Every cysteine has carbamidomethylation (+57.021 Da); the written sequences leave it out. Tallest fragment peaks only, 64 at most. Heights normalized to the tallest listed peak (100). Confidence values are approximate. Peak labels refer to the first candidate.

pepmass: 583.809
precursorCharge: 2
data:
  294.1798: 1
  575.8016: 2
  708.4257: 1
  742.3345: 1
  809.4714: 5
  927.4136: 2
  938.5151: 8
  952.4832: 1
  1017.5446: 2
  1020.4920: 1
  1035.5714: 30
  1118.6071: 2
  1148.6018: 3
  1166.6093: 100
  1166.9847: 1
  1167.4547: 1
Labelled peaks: 294.1798 [y(2)]; 708.4257 [y(5)]; 809.4714 [y(6)]; 938.5151 [y(7)]; 1035.5714 [y(8)]; 742.3345 [b(6)-H2O]; 1166.6093 [precursor]
Best match: MPETK(lac)TIFK
Confidence: high, 85%
Runners-up: another sequence or form (very low, 15%)
Elemental formula: C53H87N11O16S
Intensity explained: 91%
Bond coverage: 5 of 8
Source protein: Enoyl-[acyl-carrier-protein] reductase, mitochondrial (Mecr, Q9DCS3)
Organism: Mus musculus

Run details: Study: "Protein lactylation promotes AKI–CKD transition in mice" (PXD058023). The biological material was derived from Mus musculus. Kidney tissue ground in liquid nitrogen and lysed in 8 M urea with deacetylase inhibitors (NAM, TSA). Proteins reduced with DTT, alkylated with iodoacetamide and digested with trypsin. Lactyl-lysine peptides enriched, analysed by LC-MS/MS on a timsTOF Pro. Experimental condition: material: kidney. The proteins had been digested by trypsin. Measurements were performed with timsTOF Pro as the instrument. Multiply charged fragments may be listed at their singly charged m/z, since the data were charge-deconvoluted.